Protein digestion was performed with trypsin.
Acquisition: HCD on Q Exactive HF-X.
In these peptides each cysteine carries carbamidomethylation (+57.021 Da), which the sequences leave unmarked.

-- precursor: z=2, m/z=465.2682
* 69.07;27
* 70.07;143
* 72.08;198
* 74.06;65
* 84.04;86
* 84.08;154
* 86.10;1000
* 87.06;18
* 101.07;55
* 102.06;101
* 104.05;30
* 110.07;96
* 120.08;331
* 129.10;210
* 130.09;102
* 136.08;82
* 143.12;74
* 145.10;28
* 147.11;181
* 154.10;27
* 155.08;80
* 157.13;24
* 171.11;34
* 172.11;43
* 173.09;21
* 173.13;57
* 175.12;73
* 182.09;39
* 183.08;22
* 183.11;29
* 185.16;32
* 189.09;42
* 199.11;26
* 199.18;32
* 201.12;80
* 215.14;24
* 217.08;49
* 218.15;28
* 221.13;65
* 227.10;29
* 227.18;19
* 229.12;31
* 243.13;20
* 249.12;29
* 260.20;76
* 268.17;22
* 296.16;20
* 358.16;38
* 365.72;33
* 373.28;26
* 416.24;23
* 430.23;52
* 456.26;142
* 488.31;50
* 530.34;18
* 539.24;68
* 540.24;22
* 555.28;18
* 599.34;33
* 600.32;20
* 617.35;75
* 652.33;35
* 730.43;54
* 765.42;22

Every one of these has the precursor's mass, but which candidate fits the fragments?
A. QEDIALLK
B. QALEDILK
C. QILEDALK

B = QALEDILK.

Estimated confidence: 99%
Matched peaks: Imm-L/I 86.10 | y1-H2O 129.10 | y1 147.11 | Imm-K-NH3 84.08 | p-H2O(2+) 456.26 | y1-NH3 130.09 | Imm-E 102.06 | Imm-E-H2O 84.04 | internal DI-CO 201.12 | y2 260.20 | y5 617.35 | b5-H2O 539.24 | a1 101.07 | y6 730.43 | y4 488.31 | a2 172.11 | b2-H2O 182.09 | internal LED 358.16 | b6-H2O 652.33 | y6(2+) 365.72 | y5-H2O 599.34 | internal IL-CO 199.18 | internal DI 229.12 | y3 373.28 | internal LE-CO 215.14 | b2-NH3 183.08 | b7-H2O 765.42 | y5-NH3 600.32 | b3-NH3 296.16 | internal LE 243.13 | internal IL 227.18